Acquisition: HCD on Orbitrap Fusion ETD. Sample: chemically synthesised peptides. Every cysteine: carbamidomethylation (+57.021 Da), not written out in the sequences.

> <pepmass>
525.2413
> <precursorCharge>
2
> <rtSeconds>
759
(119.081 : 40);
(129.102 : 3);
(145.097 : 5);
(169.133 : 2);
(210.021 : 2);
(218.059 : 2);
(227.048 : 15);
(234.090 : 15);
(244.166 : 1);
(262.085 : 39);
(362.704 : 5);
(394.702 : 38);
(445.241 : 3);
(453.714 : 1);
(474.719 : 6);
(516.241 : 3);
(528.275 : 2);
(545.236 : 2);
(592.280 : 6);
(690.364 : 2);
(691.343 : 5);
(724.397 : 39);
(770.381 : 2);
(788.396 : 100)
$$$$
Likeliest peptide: TCPVM(+15.99)SGGPK, 0.99
Chemical formula: C42H72N12O15S2; Theoretical neutral mass: 1048.4682 Da; Precursor error: -0.1 ppm; Intensity explained: 80%; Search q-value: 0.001; Observed mass: 1048.468 Da
Explained peaks: y1-H2O+ 129.102, a2+ 234.090, y2+ 244.166, b2+ 262.085, y8-CH4SO++ 362.704, y8++ 394.702, y5+ 445.241, y9++ 474.719, precursor-H2O++ 516.241, y6-CH4SO+ 528.275, internal-PVM(+15.99)SGG 545.236, y6+ 592.280, y7+ 691.343, y8-CH4SO+ 724.397, y8-H2O+ 770.381, y8+ 788.396